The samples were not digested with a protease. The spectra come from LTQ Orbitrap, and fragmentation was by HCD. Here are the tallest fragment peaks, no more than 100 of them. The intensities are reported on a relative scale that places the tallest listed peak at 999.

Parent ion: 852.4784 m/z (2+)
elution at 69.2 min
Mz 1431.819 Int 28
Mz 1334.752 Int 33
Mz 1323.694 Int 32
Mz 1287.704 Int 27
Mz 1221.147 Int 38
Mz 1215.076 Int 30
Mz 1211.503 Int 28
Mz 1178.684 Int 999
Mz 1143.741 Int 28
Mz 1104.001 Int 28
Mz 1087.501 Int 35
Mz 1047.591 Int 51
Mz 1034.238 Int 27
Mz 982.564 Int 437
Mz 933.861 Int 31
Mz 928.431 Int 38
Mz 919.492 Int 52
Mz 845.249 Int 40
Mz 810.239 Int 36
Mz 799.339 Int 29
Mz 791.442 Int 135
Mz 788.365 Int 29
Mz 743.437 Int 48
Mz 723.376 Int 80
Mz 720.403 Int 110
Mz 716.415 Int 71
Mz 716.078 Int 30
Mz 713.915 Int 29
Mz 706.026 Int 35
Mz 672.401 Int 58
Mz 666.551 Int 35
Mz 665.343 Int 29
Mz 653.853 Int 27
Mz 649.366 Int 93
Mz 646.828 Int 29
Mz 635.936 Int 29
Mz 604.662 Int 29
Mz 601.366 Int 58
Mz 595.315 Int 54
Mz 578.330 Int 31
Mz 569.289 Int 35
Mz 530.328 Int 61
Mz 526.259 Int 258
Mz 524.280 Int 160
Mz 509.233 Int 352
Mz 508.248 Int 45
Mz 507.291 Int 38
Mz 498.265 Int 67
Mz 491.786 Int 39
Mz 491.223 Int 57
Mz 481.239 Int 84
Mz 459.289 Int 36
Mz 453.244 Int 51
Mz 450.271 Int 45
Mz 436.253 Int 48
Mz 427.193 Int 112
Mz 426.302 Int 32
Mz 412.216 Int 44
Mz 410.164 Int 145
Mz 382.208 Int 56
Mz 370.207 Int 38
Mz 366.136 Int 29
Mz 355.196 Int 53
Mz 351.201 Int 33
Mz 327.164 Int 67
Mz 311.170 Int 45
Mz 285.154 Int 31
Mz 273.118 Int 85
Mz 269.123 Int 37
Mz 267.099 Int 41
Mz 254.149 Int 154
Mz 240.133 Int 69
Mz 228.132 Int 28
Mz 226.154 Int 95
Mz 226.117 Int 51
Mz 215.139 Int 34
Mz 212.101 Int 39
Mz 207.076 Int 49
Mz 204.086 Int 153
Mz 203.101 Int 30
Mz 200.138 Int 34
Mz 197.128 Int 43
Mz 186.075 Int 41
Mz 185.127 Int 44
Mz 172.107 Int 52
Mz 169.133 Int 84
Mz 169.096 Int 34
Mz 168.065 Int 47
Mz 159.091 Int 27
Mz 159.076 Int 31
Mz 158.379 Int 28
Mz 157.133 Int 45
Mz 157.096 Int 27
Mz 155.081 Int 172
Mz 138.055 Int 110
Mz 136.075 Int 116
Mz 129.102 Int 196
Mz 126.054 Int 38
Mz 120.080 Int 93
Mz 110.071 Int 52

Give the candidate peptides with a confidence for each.
* TGNPGVPVPAAAAAAAQKL, 99%

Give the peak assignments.
y4: 459.289
y5 +A: 530.328
y6 +A: 601.366
y7 +A: 672.401
y8 +A: 743.437
y11 +PAA: 982.564
y11²⁺: 491.786
y13 +PV: 1178.684
y16 +PGV: 1431.819
y16²⁺: 716.415
b2 +TG: 159.076
b3 +N: 273.118
b5 +PG: 427.193
b6 +V: 526.259
b5-NH3: 410.164
b6-H2O: 508.248
b6-NH3: 509.233
a6: 498.265
int. PAA: 240.133
int. PGV: 254.149
int. GNP: 269.123
int. AAAA: 285.154
int. PAAA: 311.170
int. PGVP: 351.201
int. PAAAA: 382.208
int. PVPAA: 436.253
int. PGVPV: 450.271
int. PAAAAA: 453.244
int. PVPAAA: 507.291

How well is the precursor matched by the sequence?
Calculated m/z 852.4756 implies an error of +3.3 ppm.

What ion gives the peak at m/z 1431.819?
The ion observed at m/z 1431.819 is y16. It represents the last 16 residues (PGVPVPAAAAAAAQKL), charge 1+.

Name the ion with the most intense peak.
m/z 1178.684 is due to y13, that is, the last 13 residues (PVPAAAAAAAQKL), charge 1+.

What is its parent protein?
Muscleblind-like protein 1 (MBNL1, Q9NR56), residues 158 to 176.